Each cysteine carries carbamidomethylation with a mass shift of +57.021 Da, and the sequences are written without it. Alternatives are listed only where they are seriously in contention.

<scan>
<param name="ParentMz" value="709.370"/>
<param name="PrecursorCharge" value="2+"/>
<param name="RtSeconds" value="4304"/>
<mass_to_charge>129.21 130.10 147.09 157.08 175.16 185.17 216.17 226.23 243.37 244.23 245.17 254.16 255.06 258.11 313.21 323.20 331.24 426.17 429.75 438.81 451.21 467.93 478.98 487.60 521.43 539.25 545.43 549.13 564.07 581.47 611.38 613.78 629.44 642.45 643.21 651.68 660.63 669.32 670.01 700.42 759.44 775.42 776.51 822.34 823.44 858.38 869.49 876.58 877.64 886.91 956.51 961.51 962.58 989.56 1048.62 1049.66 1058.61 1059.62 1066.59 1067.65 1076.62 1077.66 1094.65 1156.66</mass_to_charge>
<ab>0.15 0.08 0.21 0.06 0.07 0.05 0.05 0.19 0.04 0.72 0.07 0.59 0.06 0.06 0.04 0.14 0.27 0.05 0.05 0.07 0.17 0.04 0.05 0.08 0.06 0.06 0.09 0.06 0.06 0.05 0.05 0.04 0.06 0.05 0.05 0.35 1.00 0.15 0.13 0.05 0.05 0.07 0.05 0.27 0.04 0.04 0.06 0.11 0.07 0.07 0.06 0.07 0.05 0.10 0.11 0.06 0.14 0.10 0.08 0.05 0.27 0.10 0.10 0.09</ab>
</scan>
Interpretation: RPS(ph)QPLNTLSPK - 99%
Modified residues: phosphorylation on S3; Intensity explained: 62%; Bonds covered: 7 of 11; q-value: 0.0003; From protein: Nucleus-vacuole junction protein 2 (NVJ2, Q06833); Position in protein: 667-678; Organism: Saccharomyces cerevisiae
Fragment assignments:
m/z 660.63: parent-98(2+)
m/z 244.23: y_2
m/z 254.16: b_2
m/z 331.24: y_3
m/z 1076.62: b_10-98
m/z 147.09: y_1
m/z 226.23: a_2 or y_2-18
m/z 451.21: b_4-98
m/z 129.21: a_1 or y_1-18
m/z 323.20: b_3-98
m/z 876.58: b_8-98
m/z 989.56: b_9-98
m/z 1077.66: b_10-98 isotope
m/z 1156.66: b_10-18
m/z 545.43: y_5
m/z 1066.59: y_10-98
m/z 438.81: b_8-98(2+)
m/z 877.64: b_8-98 isotope
m/z 775.42: b_7-98
m/z 869.49: y_8
m/z 956.51: b_8-18
m/z 549.13: b_4
m/z 642.45: y_6-17
m/z 700.42: parent-18(2+)
m/z 759.44: b_6
m/z 1067.65: y_10-98 isotope
m/z 313.21: y_3-18

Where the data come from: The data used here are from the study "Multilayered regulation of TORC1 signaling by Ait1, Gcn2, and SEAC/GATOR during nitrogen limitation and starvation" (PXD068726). The sample material stems from Saccharomyces cerevisiae. The protein sample was treated with trypsin for digestion. The spectra were recorded on Orbitrap Fusion Lumos. Fragments were measured at unit resolution, so match them within 0.5 m/z.